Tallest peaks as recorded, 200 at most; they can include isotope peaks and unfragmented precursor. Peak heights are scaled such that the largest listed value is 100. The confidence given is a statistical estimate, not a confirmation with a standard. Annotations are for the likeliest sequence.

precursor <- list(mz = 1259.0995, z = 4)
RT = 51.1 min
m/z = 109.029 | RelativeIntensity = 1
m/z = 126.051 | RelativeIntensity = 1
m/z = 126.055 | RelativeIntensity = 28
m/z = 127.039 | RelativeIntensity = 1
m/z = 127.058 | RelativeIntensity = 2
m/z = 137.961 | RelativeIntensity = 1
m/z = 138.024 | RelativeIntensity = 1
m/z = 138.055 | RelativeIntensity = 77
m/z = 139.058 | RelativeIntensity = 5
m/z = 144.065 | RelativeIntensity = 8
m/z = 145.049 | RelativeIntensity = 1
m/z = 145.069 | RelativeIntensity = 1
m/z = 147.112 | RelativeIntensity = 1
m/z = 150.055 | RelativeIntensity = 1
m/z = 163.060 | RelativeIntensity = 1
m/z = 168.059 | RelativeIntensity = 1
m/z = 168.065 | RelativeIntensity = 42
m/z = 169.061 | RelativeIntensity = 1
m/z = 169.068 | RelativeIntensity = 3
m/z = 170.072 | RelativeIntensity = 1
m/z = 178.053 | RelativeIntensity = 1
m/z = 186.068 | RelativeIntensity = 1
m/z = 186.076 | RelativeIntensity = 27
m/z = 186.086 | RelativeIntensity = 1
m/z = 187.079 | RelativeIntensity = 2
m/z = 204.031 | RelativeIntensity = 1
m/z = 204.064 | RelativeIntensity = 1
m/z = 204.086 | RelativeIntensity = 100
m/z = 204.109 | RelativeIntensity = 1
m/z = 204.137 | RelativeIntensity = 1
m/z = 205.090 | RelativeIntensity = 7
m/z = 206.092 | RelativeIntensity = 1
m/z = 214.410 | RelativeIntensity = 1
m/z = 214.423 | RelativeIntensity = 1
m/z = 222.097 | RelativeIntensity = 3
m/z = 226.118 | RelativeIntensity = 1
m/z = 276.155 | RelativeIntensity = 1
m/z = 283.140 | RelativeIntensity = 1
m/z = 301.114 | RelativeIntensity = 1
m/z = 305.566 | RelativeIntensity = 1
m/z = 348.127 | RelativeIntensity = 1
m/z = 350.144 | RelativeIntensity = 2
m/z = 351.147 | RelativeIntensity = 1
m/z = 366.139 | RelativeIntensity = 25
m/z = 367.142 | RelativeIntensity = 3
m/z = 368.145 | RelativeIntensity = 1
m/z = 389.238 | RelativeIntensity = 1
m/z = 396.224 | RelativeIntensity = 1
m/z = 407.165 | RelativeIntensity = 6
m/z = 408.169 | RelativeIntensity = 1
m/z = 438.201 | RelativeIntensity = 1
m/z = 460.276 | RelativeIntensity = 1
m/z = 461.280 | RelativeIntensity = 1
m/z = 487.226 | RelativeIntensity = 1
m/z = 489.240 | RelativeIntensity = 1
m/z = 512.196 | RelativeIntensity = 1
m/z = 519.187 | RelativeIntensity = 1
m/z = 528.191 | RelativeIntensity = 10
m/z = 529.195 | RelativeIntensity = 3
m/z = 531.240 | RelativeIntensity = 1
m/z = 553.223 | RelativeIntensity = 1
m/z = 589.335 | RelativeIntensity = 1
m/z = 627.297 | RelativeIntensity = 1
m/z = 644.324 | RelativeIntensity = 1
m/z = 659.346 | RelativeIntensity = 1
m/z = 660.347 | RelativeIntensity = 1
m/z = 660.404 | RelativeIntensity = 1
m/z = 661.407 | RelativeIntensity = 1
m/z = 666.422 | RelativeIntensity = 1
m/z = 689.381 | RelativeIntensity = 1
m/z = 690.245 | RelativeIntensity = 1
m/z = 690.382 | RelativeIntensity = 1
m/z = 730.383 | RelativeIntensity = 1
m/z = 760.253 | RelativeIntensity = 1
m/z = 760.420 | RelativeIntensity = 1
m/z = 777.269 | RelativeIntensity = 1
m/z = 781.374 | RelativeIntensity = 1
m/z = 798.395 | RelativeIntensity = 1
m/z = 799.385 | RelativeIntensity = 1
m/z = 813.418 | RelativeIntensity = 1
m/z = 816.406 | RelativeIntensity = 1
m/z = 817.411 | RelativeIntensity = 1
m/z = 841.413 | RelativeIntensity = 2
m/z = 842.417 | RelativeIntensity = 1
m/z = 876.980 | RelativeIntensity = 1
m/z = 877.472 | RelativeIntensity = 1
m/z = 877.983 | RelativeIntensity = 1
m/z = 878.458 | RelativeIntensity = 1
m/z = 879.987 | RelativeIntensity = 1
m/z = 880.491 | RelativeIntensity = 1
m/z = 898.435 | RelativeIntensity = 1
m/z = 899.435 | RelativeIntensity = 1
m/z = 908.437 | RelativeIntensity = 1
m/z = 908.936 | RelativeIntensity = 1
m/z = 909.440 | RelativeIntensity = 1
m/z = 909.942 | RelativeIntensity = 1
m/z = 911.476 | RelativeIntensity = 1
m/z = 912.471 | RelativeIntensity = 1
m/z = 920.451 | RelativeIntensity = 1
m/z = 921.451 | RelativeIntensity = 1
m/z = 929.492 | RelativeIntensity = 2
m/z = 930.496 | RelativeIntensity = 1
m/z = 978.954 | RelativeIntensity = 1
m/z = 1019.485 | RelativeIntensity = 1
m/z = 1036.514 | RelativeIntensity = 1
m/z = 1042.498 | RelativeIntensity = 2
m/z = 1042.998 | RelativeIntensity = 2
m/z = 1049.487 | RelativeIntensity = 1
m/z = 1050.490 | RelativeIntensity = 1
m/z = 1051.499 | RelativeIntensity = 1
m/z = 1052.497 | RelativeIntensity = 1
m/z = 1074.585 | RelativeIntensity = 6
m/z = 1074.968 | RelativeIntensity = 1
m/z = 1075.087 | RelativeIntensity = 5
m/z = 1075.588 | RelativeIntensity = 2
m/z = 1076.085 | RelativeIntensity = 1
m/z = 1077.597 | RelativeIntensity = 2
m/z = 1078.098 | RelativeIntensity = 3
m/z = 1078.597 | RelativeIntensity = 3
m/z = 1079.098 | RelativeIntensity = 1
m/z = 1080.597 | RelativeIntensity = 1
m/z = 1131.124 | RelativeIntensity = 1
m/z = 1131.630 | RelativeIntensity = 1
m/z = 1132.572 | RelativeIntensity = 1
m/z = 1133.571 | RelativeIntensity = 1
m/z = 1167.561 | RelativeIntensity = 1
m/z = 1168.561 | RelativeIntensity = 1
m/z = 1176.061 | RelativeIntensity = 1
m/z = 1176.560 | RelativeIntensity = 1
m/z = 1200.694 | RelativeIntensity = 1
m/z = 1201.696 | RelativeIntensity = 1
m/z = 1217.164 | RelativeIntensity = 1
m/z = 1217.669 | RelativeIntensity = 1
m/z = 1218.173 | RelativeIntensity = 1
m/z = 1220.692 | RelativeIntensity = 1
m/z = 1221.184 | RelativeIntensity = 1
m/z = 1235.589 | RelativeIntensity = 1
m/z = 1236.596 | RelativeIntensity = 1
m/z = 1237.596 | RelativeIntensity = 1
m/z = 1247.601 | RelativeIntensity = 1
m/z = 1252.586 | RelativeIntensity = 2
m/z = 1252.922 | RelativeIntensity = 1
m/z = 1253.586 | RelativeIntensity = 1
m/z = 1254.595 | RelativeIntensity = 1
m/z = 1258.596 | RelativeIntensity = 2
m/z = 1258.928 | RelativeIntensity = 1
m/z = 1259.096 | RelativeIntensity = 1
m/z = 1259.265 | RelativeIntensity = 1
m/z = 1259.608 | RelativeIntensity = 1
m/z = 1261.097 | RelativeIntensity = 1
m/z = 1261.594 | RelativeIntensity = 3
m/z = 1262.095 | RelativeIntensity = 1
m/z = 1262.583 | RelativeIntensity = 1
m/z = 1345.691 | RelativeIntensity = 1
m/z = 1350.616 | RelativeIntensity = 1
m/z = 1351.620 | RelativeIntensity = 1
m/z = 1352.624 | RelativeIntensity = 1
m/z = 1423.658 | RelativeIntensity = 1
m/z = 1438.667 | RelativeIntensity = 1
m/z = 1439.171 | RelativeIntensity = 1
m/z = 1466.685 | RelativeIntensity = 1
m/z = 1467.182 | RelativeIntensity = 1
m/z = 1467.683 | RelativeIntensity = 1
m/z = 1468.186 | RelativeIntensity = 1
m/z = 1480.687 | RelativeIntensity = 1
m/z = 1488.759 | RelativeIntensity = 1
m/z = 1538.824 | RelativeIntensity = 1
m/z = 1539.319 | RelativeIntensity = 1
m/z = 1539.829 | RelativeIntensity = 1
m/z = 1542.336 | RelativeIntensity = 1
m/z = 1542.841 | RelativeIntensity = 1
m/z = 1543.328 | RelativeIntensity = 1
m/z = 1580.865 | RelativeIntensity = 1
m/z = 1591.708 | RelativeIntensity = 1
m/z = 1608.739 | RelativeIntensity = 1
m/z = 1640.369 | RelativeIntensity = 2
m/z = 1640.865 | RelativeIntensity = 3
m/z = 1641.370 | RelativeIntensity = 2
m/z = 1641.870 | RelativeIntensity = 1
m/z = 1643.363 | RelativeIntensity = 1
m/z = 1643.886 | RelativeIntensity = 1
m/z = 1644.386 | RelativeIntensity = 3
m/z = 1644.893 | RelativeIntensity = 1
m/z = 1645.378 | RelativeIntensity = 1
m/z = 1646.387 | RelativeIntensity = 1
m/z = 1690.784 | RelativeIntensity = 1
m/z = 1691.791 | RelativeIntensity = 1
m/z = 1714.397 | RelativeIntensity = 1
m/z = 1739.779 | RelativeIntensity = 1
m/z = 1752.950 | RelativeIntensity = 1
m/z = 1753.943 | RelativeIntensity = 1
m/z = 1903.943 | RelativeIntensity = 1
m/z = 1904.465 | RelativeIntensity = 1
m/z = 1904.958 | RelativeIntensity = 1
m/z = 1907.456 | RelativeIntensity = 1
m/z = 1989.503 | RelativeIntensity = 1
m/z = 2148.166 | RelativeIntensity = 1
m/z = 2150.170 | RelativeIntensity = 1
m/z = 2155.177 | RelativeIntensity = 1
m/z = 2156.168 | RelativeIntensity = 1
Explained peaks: none
Proposed peptides: not identified

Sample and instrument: Sample species: Mus musculus. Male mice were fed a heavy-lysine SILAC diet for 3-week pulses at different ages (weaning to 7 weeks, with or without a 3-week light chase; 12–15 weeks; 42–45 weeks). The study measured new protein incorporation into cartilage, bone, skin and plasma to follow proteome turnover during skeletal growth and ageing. Experimental condition: treatment: pulsed SILAC heavy lysine diet. The sample was digested using trypsin. Dissociation method: HCD.